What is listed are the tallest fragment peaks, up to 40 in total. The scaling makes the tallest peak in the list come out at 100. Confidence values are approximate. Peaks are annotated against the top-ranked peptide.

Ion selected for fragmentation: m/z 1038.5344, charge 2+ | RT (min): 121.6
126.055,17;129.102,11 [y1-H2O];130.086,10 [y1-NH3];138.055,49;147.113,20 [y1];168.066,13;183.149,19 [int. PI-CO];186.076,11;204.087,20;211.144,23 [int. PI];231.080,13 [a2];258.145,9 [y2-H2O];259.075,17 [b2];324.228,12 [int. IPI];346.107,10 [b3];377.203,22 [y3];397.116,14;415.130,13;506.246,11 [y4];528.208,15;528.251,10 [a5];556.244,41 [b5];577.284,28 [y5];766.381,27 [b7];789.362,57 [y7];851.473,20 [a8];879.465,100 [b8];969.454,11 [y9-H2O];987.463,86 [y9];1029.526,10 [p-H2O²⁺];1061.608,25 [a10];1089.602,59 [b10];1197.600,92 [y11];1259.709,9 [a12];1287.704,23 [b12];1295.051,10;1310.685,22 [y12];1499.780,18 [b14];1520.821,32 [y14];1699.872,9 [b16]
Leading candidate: M(ox)E(-h2o)SPIPILPLPTPDAETEK [strong, 85%]
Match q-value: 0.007
Protein match: Septin-5 (SEPTIN5, Q0VC68)
Residues whose order the peaks leave open: M1-E2, P4-I5, P6-I7, P9-L10, P11-T12, P13-D14, T17-E18

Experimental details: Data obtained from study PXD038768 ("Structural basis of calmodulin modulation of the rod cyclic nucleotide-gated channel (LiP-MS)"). Material from Bos taurus was analysed. Recorded for this sample: material: rod outer segment membranes. Proteolytic enzyme: trypsin. Which instrument and fragmentation? Orbitrap Exploris 480 and HCD.